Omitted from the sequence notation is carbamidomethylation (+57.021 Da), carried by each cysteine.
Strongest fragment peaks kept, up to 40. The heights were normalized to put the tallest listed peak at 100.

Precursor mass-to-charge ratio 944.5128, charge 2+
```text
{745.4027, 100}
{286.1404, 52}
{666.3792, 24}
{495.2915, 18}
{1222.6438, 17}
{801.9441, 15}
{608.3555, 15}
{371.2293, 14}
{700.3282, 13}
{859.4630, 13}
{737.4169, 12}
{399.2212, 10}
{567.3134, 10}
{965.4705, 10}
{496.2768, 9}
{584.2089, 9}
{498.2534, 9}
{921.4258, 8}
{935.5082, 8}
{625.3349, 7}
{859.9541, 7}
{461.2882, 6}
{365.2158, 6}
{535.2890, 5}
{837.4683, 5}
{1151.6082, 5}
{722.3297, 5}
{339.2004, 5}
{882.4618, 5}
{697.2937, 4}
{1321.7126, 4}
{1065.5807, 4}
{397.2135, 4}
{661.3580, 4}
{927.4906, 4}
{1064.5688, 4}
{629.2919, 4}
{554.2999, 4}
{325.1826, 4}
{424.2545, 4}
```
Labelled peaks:
  745.4027 y13²⁺
  286.1404 b3
  666.3792 b7
  1222.6438 y10
  801.9441 y14²⁺
  608.3555 y4
  371.2293 a4
  859.4630 y15²⁺
  737.4169 b8
  399.2212 b4
  567.3134 b6
  496.2768 b5
  935.5082 precursor-H2O²⁺
  461.2882 y3
  1151.6082 y9
  339.2004 internal PAVA
  1321.7126 y11
  1065.5807 y8 iso1
  661.3580 y11²⁺
  1064.5688 y8
Proposed peptide: GLDLPAVASEVLDFWKK
Est. probability: 0.99
Modifications: none
Chemical formula: C89H138N20O25
Monoisotopic mass: 1887.0142 Da
Mass error: -1.7 ppm
Backbone bonds with an ion: 10 of 16
Order not fixed by the main ion series: G1-L2, E10-D13, W15-K17

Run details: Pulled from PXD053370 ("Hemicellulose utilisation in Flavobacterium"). This one is from Flavobacterium sp. F52. Recorded for this sample: strain: DSM2064 (UW101); material: whole cells; medium: minimal A medium with glucose. Enzyme used for proteolysis: trypsin. The measurements were made on Orbitrap Fusion.